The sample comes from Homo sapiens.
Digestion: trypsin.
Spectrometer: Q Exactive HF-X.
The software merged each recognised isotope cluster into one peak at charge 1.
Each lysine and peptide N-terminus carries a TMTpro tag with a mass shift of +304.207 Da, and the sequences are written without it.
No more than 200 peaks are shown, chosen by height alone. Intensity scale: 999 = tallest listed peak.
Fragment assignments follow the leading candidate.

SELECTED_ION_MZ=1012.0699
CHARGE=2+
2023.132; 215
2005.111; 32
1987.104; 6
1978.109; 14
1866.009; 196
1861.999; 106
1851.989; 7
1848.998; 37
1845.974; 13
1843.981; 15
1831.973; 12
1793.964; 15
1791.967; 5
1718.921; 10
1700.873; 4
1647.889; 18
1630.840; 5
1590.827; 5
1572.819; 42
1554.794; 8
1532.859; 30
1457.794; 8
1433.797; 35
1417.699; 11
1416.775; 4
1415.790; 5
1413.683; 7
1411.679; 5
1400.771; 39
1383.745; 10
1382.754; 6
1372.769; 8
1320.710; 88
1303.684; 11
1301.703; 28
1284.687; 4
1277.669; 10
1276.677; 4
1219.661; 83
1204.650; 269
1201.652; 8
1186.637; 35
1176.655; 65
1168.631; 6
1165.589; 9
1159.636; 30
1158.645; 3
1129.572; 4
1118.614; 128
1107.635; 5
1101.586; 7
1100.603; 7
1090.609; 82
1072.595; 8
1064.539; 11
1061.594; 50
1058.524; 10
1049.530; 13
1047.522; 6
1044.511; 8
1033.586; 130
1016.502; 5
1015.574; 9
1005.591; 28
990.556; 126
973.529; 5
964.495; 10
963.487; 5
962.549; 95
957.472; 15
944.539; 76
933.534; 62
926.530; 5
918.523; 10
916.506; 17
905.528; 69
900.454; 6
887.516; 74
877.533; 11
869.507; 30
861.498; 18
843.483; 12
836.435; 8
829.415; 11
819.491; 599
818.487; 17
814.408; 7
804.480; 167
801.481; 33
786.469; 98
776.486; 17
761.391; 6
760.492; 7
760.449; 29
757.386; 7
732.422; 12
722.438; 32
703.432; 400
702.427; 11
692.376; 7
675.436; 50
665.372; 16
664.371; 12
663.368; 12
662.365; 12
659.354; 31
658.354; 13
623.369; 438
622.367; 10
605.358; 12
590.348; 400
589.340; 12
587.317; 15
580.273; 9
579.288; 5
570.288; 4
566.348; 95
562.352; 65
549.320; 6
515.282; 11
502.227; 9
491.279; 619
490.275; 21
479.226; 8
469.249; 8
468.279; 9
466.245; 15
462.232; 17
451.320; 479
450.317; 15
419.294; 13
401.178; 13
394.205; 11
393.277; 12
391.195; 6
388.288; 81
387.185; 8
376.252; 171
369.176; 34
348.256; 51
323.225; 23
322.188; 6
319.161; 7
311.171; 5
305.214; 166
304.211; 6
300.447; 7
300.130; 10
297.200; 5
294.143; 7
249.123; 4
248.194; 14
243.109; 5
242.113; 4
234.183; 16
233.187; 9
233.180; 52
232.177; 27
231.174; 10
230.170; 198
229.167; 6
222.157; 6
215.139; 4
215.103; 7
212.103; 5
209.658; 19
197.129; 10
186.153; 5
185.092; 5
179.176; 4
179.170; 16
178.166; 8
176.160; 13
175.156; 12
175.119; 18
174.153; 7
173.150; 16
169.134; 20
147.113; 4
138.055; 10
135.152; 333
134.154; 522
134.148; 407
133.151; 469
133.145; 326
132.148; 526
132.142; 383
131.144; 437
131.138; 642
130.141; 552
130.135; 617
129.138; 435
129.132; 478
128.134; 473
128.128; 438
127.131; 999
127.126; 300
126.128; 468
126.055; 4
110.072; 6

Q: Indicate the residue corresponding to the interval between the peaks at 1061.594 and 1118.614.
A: Here the gap is 57.020, a match for glycine (G) with its residue mass of 57.021.

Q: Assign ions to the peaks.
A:
  126.128 reporter ion
  127.126 reporter ion
  127.131 reporter ion
  128.128 reporter ion
  128.134 reporter ion
  129.132 reporter ion
  129.138 reporter ion
  130.135 reporter ion
  130.141 reporter ion
  131.138 reporter ion
  131.144 reporter ion
  132.142 reporter ion
  132.148 reporter ion
  133.145 reporter ion
  133.151 reporter ion
  134.148 reporter ion
  134.154 reporter ion
  135.152 reporter ion
  169.134 int. PV-CO
  197.129 int. PV
  212.103 int. NP
  215.103 int. DV
  215.139 int. LT
  243.109 int. AGN
  300.130 int. GAGN
  305.214 tag ion
  311.171 int. NPV
  348.256 a1
  369.176 int. PVGD
  376.252 b1
  451.320 y1
  491.279 b2
  549.320 y2-NH3
  562.352 a3
  566.348 y2
  590.348 b3
  605.358 y3-H2O
  623.369 y3
  675.436 a4
  703.432 b4
  722.438 y4
  776.486 a5
  786.469 b5-H2O
  801.481 y5-H2O
  804.480 b5
  819.491 y5
  877.533 a6
  887.516 b6-H2O
  905.528 b6
  916.506 y6-NH3
  933.534 y6
  944.539 b7-H2O
  962.549 b7
  973.529 y7-NH3
  990.556 y7
  1005.591 a8
  1015.574 b8-H2O
  1033.586 b8
  1061.594 y8
  1072.595 b9-H2O
  1090.609 b9
  1100.603 y9-H2O
  1101.586 y9-NH3
  1118.614 y9
  1176.655 a10
  1186.637 b10-H2O
  1201.652 y10-H2O
  1204.650 b10
  1219.661 y10
  1284.687 b11-NH3
  1301.703 b11
  1303.684 y11-NH3
  1320.710 y11
  1372.769 a12
  1382.754 b12-H2O
  1383.745 b12-NH3
  1400.771 b12
  1415.790 y12-H2O
  1416.775 y12-NH3
  1433.797 y12
  1457.794 b13
  1532.859 y13
  1572.819 b14
  1647.889 y14
  2023.132 precursor

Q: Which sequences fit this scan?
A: ADVLTTGAGNPVGDK
Match probability: 0.99

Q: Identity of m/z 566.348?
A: Ion y2 is the peak at m/z 566.348: the last 2 residues (DK), charge 1+.